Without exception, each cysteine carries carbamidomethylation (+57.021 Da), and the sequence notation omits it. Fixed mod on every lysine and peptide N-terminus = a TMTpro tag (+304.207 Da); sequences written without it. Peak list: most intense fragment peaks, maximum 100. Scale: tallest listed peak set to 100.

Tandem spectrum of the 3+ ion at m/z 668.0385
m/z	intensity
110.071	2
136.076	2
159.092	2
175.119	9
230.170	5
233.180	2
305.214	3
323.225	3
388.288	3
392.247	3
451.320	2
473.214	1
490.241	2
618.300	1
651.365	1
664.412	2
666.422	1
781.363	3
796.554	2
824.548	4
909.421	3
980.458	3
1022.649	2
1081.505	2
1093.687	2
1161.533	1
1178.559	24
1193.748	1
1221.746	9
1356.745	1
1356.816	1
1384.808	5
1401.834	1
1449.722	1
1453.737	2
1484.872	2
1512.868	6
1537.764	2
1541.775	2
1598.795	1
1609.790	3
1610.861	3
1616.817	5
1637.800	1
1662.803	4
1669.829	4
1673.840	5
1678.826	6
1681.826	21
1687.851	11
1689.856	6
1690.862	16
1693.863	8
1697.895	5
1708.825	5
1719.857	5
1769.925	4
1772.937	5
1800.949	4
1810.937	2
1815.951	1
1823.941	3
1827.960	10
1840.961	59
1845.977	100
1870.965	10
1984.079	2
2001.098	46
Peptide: SKPTAQYQWER
Posterior probability: 99%
Lower-ranked matches: none close
Mods: only the fixed ones
Calculated mass: 2001.0929 Da
Cleavages seen: 9 of 10
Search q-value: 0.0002
Species: Rattus norvegicus
Measured neutral mass: 2001.094 Da
Fragment assignments: 136.076 is imm Y, 159.092 is imm W, 175.119 is y1, 305.214 is cleaved tag, 392.247 is b1, 473.214 is y3-17, 490.241 is y3, 618.300 is y4, 781.363 is y5, 796.554 is a2, 824.548 is b2, 909.421 is y6, 980.458 is y7, 1022.649 is b4, 1081.505 is y8, 1093.687 is b5, 1161.533 is y9-17, 1178.559 is y9, 1193.748 is a6, 1221.746 is b6, 1356.816 is a7, 1384.808 is b7, 1484.872 is a8, 1512.868 is b8, 1610.861 is y10

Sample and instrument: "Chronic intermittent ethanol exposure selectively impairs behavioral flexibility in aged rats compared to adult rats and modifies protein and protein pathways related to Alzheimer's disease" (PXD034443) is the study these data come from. Source species: Rattus norvegicus. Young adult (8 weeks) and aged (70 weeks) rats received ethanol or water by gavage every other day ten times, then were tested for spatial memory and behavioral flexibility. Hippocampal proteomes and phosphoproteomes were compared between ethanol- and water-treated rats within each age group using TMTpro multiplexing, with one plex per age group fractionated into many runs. Conditions of this sample: material: hippocampus; time: young adult (8 weeks old at start); tmt mix: ethanol gavage and water gavage rats; fraction: 9. Enzyme used for proteolysis: trypsin. Spectrometer: Q Exactive HF.